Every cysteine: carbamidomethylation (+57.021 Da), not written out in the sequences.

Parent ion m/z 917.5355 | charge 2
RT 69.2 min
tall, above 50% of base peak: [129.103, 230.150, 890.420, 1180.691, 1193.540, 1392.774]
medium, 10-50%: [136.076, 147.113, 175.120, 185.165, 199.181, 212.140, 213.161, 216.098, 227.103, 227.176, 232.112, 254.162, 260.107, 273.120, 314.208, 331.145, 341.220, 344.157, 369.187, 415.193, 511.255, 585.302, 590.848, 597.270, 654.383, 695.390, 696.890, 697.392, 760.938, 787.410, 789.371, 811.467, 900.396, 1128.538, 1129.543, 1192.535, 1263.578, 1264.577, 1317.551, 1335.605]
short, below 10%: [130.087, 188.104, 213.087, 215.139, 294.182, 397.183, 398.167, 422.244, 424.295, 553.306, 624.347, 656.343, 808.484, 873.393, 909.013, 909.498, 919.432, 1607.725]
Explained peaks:
y1: 175.120
y5: 695.390
y9: 1180.691
y9²⁺: 590.848
y11: 1392.774
y11²⁺: 696.890
y12²⁺: 760.938
y13²⁺: 811.467
b2: 213.161
b3: 314.208
b6: 654.383
b4-H2O: 424.295
a2: 185.165
int. PDPFK: 585.302
imm. Y: 136.076
y11²⁺ M+1: 697.392
Peptide candidates:
1) VLTKPDPFKLPFIYR (secure)
Modified residues: none
Elemental formula: C91H140N20O20
Calculated monoisotopic mass: 1833.0553 Da
Error: +0.6 ppm
Matched intensity: 30%
Backbone bonds with an ion: 6 of 14
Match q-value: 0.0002
Protein's organism: Ectocarpus siliculosus
Measured neutral mass: 1833.056 Da
Order taken from the database: V1-L2, P5-D6, P7-L10, P11-Y14

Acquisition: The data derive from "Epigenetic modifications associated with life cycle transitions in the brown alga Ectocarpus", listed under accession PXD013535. The sample under study is from Ectocarpus siliculosus. Recorded for this sample: strain: Ec32; material: histones from isolated nuclei; extract: acid-extracted histones, SDS-PAGE gel band, protease digest. The proteins underwent trypsin digestion. The measurements used Q Exactive HF-X as the mass spectrometer and HCD for fragmentation.